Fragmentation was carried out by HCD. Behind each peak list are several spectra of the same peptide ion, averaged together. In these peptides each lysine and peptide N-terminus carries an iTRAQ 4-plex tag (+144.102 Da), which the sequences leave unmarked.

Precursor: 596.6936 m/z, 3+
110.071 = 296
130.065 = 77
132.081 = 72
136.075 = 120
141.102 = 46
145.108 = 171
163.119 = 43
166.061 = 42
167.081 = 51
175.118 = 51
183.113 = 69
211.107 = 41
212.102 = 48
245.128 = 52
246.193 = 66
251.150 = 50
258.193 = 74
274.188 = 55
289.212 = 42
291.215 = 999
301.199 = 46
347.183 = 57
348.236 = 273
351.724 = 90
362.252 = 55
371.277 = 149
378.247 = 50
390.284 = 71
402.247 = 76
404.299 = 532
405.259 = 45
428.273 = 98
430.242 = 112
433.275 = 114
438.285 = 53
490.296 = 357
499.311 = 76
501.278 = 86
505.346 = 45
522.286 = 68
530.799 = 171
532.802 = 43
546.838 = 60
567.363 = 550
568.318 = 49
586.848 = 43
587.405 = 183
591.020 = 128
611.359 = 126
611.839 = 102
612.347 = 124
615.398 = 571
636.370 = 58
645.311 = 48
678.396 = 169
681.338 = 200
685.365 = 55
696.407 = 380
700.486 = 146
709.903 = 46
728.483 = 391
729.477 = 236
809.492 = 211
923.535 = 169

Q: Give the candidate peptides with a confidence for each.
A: ILPFIHNIEYIK
Estimated probability: 99%

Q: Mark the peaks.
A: 110.071 [immonium H], 136.075 [immonium Y], 145.108 [cleaved tag], 245.128 [int. PF], 251.150 [int. IH], 258.193 [b1], 274.188 [y1-NH3], 291.215 [y1], 371.277 [b2], 404.299 [y2], 433.275 [b6 2+], 490.296 [b7 2+], 522.286 [y7-NH3 2+], 530.799 [y7 2+], 546.838 [b8 2+], 567.363 [y3], 587.405 [a4], 591.020 [parent-NH3 3+], 611.359 [b9 2+], 615.398 [b4], 678.396 [y4-H2O], 696.407 [y4], 700.486 [a5], 728.483 [b5], 729.477 [b5 13C], 809.492 [y5], 923.535 [y6]

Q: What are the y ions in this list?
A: y1, y2, y3, y4, y5, y6 and y7.

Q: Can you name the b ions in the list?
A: b1, b2, b4, b5, b6, b7, b8 and b9.

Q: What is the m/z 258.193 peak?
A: The peak at m/z 258.193 belongs to b1, i.e. the first residue (I), charge 1+.